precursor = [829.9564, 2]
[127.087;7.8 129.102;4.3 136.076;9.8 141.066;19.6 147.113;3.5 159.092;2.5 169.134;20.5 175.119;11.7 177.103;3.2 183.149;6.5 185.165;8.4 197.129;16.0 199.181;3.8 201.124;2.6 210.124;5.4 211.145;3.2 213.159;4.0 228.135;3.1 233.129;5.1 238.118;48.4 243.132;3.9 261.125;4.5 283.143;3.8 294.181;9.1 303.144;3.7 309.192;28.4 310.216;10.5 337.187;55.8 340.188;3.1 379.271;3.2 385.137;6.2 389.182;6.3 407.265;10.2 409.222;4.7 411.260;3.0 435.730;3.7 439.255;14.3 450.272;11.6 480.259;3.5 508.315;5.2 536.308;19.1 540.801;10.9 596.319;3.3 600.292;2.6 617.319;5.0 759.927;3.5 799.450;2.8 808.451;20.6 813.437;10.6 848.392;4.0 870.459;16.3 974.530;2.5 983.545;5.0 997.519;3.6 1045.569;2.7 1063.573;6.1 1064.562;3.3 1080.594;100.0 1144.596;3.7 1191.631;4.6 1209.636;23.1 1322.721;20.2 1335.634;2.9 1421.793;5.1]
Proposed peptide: [+43.0058]-PPVLEPLGPVHAAYR
How sure: high
Mods: carbamylation on the N-terminus | Molecular formula: C77H119N21O20 | Precursor mass error: +2.5 ppm | Intensity explained: 78% | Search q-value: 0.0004
Marked peaks:
m/z 175.119: y1+
m/z 409.222: y3+
m/z 480.259: y4+
m/z 617.319: y5+
m/z 813.437: y7+
m/z 870.459: y8+
m/z 435.730: y8++
m/z 983.545: y9+
m/z 1080.594: y10+
m/z 540.801: y10++
m/z 1209.636: y11+
m/z 1322.721: y12+
m/z 1421.793: y13+
m/z 759.927: y14++
m/z 141.066: b1+
m/z 238.118: b2+
m/z 337.187: b3+
m/z 450.272: b4+
m/z 600.292: y5-NH3+
m/z 1063.573: y10-NH3+
m/z 1191.631: y11-H2O+
m/z 596.319: y11-H2O++
m/z 210.124: a2+
m/z 309.192: a3+
m/z 169.134: internal-PV-CO
m/z 183.149: internal-PL-CO
m/z 185.165: internal-VL-CO
m/z 197.129: internal-PV
m/z 211.145: internal-PL
m/z 213.159: internal-VL
m/z 243.132: internal-LE
m/z 340.188: internal-LEP
m/z 439.255: internal-PVLE
m/z 536.308: internal-PVLEP
m/z 136.076: imm. Y

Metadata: Digestion: trypsin.